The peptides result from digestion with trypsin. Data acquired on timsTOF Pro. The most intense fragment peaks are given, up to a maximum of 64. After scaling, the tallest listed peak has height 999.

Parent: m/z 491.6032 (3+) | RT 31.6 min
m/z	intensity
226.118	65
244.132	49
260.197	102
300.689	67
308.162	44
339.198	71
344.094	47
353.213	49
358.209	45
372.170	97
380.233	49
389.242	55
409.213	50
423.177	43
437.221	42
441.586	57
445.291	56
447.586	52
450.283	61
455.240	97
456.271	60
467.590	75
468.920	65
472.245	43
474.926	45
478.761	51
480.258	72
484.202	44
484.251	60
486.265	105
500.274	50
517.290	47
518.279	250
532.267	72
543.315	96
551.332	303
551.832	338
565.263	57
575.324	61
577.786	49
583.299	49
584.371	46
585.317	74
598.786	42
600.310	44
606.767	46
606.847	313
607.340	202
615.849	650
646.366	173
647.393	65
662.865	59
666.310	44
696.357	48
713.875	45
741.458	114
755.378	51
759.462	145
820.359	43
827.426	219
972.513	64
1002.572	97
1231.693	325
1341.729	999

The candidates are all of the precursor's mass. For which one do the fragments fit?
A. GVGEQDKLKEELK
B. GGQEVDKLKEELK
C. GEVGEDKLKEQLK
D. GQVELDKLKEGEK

Candidate B. A count of matched b and y ions gives 8 for A, 10 for B, 3 for C and 0 for D.

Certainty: high, 99%
Annotated peaks:
  260.197 y(2)
  380.233 y(6) 2+
  389.242 y(3)
  500.274 y(4)-H2O
  518.279 y(4)
  551.332 y(9) 2+
  551.832 y(9) 2+ isotope
  598.786 b(11)-NH3 2+
  606.847 y(10)-H2O 2+
  607.340 y(10)-NH3 2+
  615.849 y(10) 2+
  646.366 y(5)
  741.458 y(6)-H2O
  759.462 y(6)
  827.426 b(8)
  1002.572 y(8)
  1341.729 y(11)-NH3